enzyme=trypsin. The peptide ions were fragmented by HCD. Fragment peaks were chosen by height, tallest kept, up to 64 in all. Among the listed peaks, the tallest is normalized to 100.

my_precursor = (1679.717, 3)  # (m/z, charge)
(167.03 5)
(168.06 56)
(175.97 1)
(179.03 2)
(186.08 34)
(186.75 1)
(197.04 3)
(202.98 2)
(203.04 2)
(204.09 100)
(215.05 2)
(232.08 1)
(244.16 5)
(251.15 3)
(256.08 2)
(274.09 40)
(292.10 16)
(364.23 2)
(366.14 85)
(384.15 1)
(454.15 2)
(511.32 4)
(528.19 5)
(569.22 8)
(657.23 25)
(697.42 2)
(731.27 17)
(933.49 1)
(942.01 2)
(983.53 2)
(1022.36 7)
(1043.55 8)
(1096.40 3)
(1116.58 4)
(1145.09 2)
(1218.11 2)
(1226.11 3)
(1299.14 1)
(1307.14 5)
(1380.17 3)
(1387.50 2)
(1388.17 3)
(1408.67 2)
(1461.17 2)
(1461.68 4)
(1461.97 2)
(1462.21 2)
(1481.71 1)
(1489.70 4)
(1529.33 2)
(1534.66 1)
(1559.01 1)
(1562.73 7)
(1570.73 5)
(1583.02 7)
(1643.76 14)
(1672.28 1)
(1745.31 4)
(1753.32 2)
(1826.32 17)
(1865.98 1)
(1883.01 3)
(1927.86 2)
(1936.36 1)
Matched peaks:
ion	m/z
y2 +PK	244.16
y5 +GPL	511.32
y7 +SV	697.42
b2 +LH	251.15
b3 +I	364.23
HexNAc-2H2O oxonium	168.06
HexNAc-H2O oxonium	186.08
HexNAc oxonium	204.09
NeuAc-H2O oxonium	274.09
NeuAc oxonium	292.10
HexHexNAc oxonium	366.14
Hex2HexNAc oxonium	528.19
HexHexNAcNeuAc oxonium	657.23
Y0^2	942.01
Y1^2	1043.55
Y1+Fuc^2	1116.58
Y2^2	1145.09
Y2+Fuc^2	1218.11
Y3^2	1226.11
Y4^2	1307.14
Y5^2	1388.17
Y0	1883.01
Shortlist:
#1 LHINHNNLTESVGPLPK plus an N-glycan near 3153 Da; its composition is open, taking the precursor as the M+1 isotope peak | 90%
Neutral mass: 5036.129 Da